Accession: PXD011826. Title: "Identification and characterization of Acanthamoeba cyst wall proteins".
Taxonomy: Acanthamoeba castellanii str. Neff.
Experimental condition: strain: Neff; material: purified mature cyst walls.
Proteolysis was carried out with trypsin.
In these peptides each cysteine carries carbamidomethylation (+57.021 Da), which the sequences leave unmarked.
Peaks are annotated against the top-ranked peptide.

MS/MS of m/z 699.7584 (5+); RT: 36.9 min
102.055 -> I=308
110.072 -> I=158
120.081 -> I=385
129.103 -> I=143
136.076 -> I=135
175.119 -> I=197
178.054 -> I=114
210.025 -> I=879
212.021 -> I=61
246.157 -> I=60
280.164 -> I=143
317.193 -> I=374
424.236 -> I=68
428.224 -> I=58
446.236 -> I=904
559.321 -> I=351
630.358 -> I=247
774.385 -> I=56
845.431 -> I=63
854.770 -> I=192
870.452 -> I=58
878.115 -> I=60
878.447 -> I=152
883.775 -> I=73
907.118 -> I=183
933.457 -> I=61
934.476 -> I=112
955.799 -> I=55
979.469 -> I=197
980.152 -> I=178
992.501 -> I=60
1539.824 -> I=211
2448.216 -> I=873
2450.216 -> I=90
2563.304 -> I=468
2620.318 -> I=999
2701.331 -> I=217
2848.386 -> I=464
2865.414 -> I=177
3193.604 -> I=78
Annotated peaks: 175.119 -> y1+ +R; 246.157 -> y2+ +A; 317.193 -> y3+ +A; 446.236 -> y4+ +E; 559.321 -> y5+ +L; 280.164 -> y5++; 630.358 -> y6+ +A; 933.457 -> y9+ +SSE; 2620.318 -> y23+; 129.103 -> b2++ +KK; 1539.824 -> b14+; 774.385 -> b20+++; 854.770 -> b22+++ +QI; 883.775 -> b23+++ +S; 2865.414 -> b25+ +SE; 955.799 -> b25+++; 428.224 -> y4-H2O+; 2848.386 -> b25-NH3+; 102.055 -> imm(E); 110.072 -> imm(H); 120.081 -> imm(F)
Call: KKAGVDEFPFVAHLLSWEHEQISSEALEAAR - 90%
PTMs: none | Chemical formula: C158H240N42O48 | Explained intensity: 58% | Bonds covered: 12 of 30 | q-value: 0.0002 | Source protein: Ribosomal protein L10, putative (ACA1_061530, L8GXX4) | Precursor neutral mass: 3493.756 Da | Order not shown by the fragments: A3-F8, P9-L14, L15-E20, Q21-I22, S24-E25